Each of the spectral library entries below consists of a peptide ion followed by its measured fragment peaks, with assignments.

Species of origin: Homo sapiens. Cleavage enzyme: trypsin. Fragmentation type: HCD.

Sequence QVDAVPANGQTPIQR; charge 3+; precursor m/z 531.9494
120.081,4
127.087,27
136.076,4
141.102,8 internal PA-28
143.118,5 internal AV-28
159.076,4 internal DA-28
160.042,4
169.097,15 internal PA
171.112,5 internal AV
172.071,5 internal NG
172.107,9
175.119,18 y1
178.053,19
182.129,5
183.113,18
183.149,4
186.087,7 internal AN
186.123,4
187.071,8 internal DA
187.107,6
199.180,2
200.139,26 a2
210.124,5 b2-18
211.107,8 b2-17
228.135,12 b2
238.119,3
255.145,5
257.161,32 y4^2+
283.108,2
283.140,35 internal PAN
286.139,12 internal VDA
287.135,2 internal GQT
288.064,8
296.658,6
303.177,12 y2
305.663,7
307.685,6 y5^2+
325.149,2 b3-18
326.134,18 b3-17
340.160,20 internal PANG
343.161,5 b3
354.178,5
355.181,6
357.188,5
362.708,6 y6-18^2+
369.177,13
391.219,4 y7-18^2+
396.187,15 b4-18
397.171,37 b4-17
401.074,2
414.198,28 b4
416.260,10 y3
417.710,5
439.727,2
451.193,14
467.261,4
468.220,10 internal PANGQ
485.271,9
495.256,32 b5-18
496.250,9
508.595,4
508.775,7
513.323,100
514.256,4
522.769,5
523.773,20
541.292,11 y10^2+
551.259,4
552.242,5
569.267,6 internal PANGQT
570.339,7
581.822,2 y11-18^2+
614.362,58 y5
663.346,4 b7-18
681.357,6 b7
706.387,4
707.391,15
708.393,20
742.417,13 y6
777.414,5
778.427,15
779.430,22
781.429,6 y7-18
782.421,5 y7-17
799.441,22 y7
834.404,2 b9-18
878.450,7
879.437,4
890.462,3
895.473,5 y8-18
896.466,6 y8-17
906.472,2
907.486,11
913.487,13 y8
948.487,7
949.489,8
984.512,5 y9
1063.575,7
1064.553,6 y10-17
1081.572,3 y10
Probability correct: 0.99

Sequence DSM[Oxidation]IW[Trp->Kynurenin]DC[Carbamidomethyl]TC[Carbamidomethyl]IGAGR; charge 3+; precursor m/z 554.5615
116.017,3
119.082,2
120.047,1
120.081,4
125.071,1
129.102,4
133.043,16 Imm-C(cam)
133.060,1
133.086,1
136.076,6
146.060,3
147.113,1
148.043,2
153.066,8
158.092,3 y1-17
163.086,1
165.069,9
166.086,1
171.077,1
171.113,1 internal IG
172.107,1
174.055,8
175.071,7 a2
175.119,8 y1
177.102,1
178.053,6
183.113,1
186.087,1 internal GAG
187.144,3
203.066,4 b2
210.025,2
212.103,3
215.114,3 y2-17
232.141,7 y2
233.131,2
234.091,1 internal C[Carbamidomethyl]T-28
235.075,1 internal SM[Oxidation]
237.144,1 y5^2+
240.098,1
246.126,5
254.136,1
259.074,8
262.086,4 internal C[Carbamidomethyl]T
268.092,2
271.070,2
276.101,50
279.133,1
279.166,1
280.129,1
284.160,1
286.103,3 b3-64
286.152,1 y3-17
286.181,5
295.115,3
297.156,2
303.178,6 y3
304.165,1 internal IW[Trp->Kynurenin]
314.081,1
317.161,3 y6^2+
325.190,7
332.091,14 b3-18
343.173,3 y4-17
350.101,30 b3
350.144,1
360.199,100 y4
367.685,1 y7^2+
372.158,2
389.185,54
393.188,1
411.668,1
435.188,4 a4
445.174,1 b4-18
451.678,1
460.679,2
463.185,10 b4
473.283,53 y5
474.216,2
490.267,2
519.225,4
536.252,1
537.254,7
545.243,5
571.356,2
616.287,1 y6-17
633.314,40 y6
653.260,1 b5
734.362,14 y7
750.266,2
768.282,5 b6
785.381,3
894.400,3 y8
900.402,1
928.310,2 b7
1009.428,7 y9
1692.713,1
Probability correct: 0.90

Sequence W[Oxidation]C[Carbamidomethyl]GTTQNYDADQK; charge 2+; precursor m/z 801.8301
129.102,16 y1-18
130.065,5
130.087,5 y1-17
136.076,4 Imm-Y
138.055,13
147.113,18 y1
157.076,9
168.066,3
175.086,32 a1
178.053,15
185.071,16
202.097,5
204.086,2
210.025,3
220.108,26
244.091,2 internal DQ
257.161,21 y2-18
258.145,33 y2-17
275.171,41 y2
301.097,2
317.107,17
335.116,15 a2
345.101,24 b2-18
358.441,2
363.112,34 b2
390.198,15 y3
402.122,3 b3-18
420.134,3 b3
461.235,29 y4
503.171,14 b4-18
521.183,9 b4
568.204,3
576.265,22 y5
586.209,8
604.215,8 b5-18
622.238,3 b5
700.788,4 y12^2+
714.265,3
732.275,8 b6-18
739.318,17 y6
783.816,11
784.315,15
785.300,3
791.187,3
792.822,100 prec-18^2+
846.313,9 b7-18
853.367,23 y7
963.407,3 y8-18
964.401,13 y8-17
967.407,3
981.423,12 y8
1009.380,7 b8-18
1082.477,21 y9
1124.414,9 b9-18
1125.437,4
1183.525,12 y10
1195.466,3
1240.547,58 y11
1310.473,21 b11-18
1383.541,3 y12-17
1400.588,9 y12
Probability correct: 0.90